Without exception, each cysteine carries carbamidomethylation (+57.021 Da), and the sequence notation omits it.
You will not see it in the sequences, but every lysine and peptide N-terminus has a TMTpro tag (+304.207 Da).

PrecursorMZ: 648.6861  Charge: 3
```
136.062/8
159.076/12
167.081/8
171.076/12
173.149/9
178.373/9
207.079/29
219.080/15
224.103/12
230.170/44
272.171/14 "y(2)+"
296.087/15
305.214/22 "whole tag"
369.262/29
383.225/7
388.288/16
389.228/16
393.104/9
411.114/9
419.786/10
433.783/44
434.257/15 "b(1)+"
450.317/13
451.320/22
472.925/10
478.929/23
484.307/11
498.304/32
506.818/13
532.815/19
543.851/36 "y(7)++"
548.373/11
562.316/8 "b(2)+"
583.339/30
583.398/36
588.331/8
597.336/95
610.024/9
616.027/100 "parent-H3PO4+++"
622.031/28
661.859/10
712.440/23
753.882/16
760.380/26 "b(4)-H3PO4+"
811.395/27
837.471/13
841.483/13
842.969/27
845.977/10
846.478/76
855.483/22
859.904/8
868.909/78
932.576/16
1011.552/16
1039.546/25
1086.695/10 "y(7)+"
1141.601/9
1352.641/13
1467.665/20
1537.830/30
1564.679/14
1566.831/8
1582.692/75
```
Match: EQES(ph)PTLAKPR
ID confidence: 40%
Other candidates: none of these 60%
Precursor neutral mass: 1943.036 Da

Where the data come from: The sample was prepared from Mus musculus. Conditions of this sample: material: pancreas tissue; extract: phosphopeptide enrichment (Fe-NTA). Proteins were cut into peptides with trypsin. Peptides were fragmented with HCD and the spectra were recorded on Orbitrap Fusion Lumos.